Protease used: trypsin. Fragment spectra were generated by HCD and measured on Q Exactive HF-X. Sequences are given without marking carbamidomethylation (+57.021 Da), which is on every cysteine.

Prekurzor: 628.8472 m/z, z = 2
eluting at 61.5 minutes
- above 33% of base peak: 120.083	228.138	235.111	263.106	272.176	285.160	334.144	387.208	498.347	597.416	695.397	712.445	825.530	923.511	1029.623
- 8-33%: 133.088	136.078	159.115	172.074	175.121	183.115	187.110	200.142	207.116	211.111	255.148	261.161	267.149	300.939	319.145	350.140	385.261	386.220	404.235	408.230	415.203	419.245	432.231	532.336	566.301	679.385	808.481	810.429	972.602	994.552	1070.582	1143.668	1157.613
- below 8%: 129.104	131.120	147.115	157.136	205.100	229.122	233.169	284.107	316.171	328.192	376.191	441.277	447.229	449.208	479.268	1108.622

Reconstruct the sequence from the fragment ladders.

Since the precursor at m/z 628.8472 has charge 2+, its neutral mass is 1255.680 Da.

The y series is read from the C-terminus and starts from water plus a proton (19.018):
y1 175.121: +156.103 = R
y2 272.176: +97.055 = P
y3 419.245: +147.069 = F
y4 532.336: +113.091 = L/I
y5 695.397: +163.061 = Y
y6 808.481: +113.084 = L/I
y7 923.511: +115.030 = D
y8 1070.582: +147.071 = F
y9 1157.613: +87.031 = S
Remaining mass between the last y ion and MH+: 99.07 = V

b ions in order from the N-terminus, measured from a proton (1.007):
b2 187.110: +186.103 = a mass that would fit S + V
b4 449.208: +262.098 = a mass that would fit D + F, or M + M

Peptide matched to the spectrum: VSFDLYLFPR, computed mass 1255.660 Da. Note that the steps do not separate L from I.

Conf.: high
Peak identities: 120.08 (imm F) | 136.08 (imm Y) | 159.12 (a(2)) | 175.12 (y(1)) | 187.11 (b(2)) | 255.15 (y(2)-NH3) | 272.18 (y(2)) | 316.17 (b(3)-H2O) | 350.14 (internal SFD) | 376.19 (internal FDL) | 419.25 (y(3)) | 449.21 (b(4)) | 532.34 (y(4)) | 695.40 (y(5)) | 808.48 (y(6)) | 923.51 (y(7)) | 1070.58 (y(8)) | 1157.61 (y(9))
Looks chimeric with: DFAIMLSAFNK, 2+, precursor 628.83. Ions: 147.12 (y(1)) | 261.16 (y(2)) | 263.11 (b(2)) | 334.14 (b(3)) | 408.23 (y(3)) | 447.23 (b(4)) | 479.27 (y(4)) | 566.30 (y(5)) | 679.39 (y(6)) | 810.43 (y(7)) | 994.55 (y(9))